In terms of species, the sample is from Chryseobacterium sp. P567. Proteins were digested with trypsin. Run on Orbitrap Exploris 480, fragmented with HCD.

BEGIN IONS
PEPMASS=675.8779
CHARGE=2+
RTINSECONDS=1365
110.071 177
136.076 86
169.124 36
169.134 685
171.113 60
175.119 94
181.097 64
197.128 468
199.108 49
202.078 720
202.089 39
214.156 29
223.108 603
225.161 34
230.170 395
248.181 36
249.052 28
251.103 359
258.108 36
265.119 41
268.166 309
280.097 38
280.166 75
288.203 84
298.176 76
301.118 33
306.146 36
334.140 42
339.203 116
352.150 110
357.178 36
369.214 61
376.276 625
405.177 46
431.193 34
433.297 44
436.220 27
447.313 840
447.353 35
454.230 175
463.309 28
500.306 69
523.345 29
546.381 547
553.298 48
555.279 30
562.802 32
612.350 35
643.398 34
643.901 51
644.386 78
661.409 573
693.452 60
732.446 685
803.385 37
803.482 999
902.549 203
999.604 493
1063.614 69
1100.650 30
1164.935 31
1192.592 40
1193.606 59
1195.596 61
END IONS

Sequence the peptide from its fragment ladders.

The precursor's neutral mass is 1349.741 Da, given m/z 675.8779 and charge 2+.

For the y series, read from the C-terminus and start from water plus a proton (19.018):
y1 376.276: +357.258 = K(+229.16)
y2 447.313: +71.037 = A
y3 546.381: +99.068 = V
y4 661.409: +115.028 = D
y5 732.446: +71.037 = A
y6 803.482: +71.036 = A
y7 902.549: +99.067 = V
y8 999.604: +97.055 = P
y9 1100.650: +101.046 = T
Subtract the last y ion from the whole peptide (MH+): 250.10 = perhaps S + Y (order unknown)

b ladder from the N-terminus, baseline proton = 1.007:
b2 251.103: +250.096 = perhaps S + Y (order unknown)
b3 352.150: +101.047 = T

Result: {250.096}TPVAADVAK(tmt), incomplete where a mass is shown.

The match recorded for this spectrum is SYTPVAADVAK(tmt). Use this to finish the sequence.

SY accounts for the 250.096 gap (calc. 250.095).
The whole peptide comes to 1349.739 Da, against 1349.741 measured.

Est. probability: 99%
Labelled peaks: {"imm(Y)": 136.076, "internal PV-CO": 169.134, "internal VA": 171.113, "internal TP-H2O": 181.097, "internal PV": 197.128, "internal TP": 199.108, "a2": 223.108, "whole tag": 230.170, "b2": 251.103, "internal AAD": 258.108, "internal YT": 265.119, "internal PVA": 268.166, "internal TPV-H2O": 280.166, "internal TPV": 298.176, "b3-H2O": 334.140, "internal PVAA": 339.203, "b3": 352.150, "internal VAAD": 357.178, "internal TPVA": 369.214, "y1": 376.276, "b4-H2O": 431.193, "y2": 447.313, "internal PVAAD": 454.230, "y8++": 500.306, "y3": 546.381, "internal PVAADV": 553.298, "y4-H2O": 643.398, "y4-NH3": 644.386, "y4": 661.409, "y5": 732.446, "y6": 803.482, "y7": 902.549, "y8": 999.604, "y9": 1100.650}